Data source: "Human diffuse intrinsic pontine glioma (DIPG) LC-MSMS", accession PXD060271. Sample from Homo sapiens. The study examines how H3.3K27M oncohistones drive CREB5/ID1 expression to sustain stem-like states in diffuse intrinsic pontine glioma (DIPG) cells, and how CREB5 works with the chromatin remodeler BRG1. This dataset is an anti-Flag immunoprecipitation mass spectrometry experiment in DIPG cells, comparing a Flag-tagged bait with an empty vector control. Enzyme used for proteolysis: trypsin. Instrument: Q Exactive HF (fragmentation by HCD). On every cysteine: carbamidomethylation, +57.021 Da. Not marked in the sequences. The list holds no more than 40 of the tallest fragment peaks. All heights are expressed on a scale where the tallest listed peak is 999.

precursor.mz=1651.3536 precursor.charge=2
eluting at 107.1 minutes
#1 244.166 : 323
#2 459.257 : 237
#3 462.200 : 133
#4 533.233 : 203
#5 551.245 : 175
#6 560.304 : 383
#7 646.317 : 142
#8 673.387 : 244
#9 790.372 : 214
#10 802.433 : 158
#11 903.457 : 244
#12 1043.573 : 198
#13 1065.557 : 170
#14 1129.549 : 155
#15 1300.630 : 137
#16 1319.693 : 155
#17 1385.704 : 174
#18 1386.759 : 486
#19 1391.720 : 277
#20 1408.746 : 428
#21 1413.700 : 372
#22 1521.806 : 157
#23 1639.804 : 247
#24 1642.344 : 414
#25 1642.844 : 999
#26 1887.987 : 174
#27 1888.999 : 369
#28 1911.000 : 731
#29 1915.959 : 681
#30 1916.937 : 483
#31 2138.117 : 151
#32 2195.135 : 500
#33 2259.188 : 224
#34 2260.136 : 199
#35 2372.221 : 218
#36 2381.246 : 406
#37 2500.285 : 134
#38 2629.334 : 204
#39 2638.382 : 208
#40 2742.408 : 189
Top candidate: SAASYALGSISVGNLPEYLPFVLQEITSQPK + a sodium ion in place of a proton (+21.982 Da) (site open) [90%]
Species: Homo sapiens
Precursor neutral mass: 3300.693 Da
Assignments:
#1 244.166 : 323 y(2)
#2 459.257 : 237 y(4)
#3 462.200 : 133 b(5)-H2O
#4 533.233 : 203 b(6)-H2O
#5 551.245 : 175 b(6)
#6 560.304 : 383 y(5)
#7 646.317 : 142 b(7)-H2O
#8 673.387 : 244 y(6)
#9 790.372 : 214 b(9)-H2O
#10 802.433 : 158 y(7)
#11 903.457 : 244 b(10)-H2O
#12 1043.573 : 198 y(9)
#13 1065.557 : 170 n/a
#14 1129.549 : 155 n/a
#15 1300.630 : 137 n/a
#16 1319.693 : 155 y(24)++
#17 1385.704 : 174 n/a
#18 1386.759 : 486 y(12)
#19 1391.720 : 277 b(15)
#20 1408.746 : 428 n/a
#21 1413.700 : 372 n/a
#22 1521.806 : 157 n/a
#23 1639.804 : 247 b(17)
#24 1642.344 : 414 precursor-H2O++
#25 1642.844 : 999 precursor-NH3++
#26 1887.987 : 174 n/a
#27 1888.999 : 369 n/a
#28 1911.000 : 731 y(16)
#29 1915.959 : 681 b(19)
#30 1916.937 : 483 n/a
#31 2138.117 : 151 y(18)
#32 2195.135 : 500 y(19)
#33 2259.188 : 224 n/a
#34 2260.136 : 199 n/a
#35 2372.221 : 218 b(23)
#36 2381.246 : 406 y(21)
#37 2500.285 : 134 b(24)
#38 2629.334 : 204 b(25)
#39 2638.382 : 208 y(24)
#40 2742.408 : 189 b(26)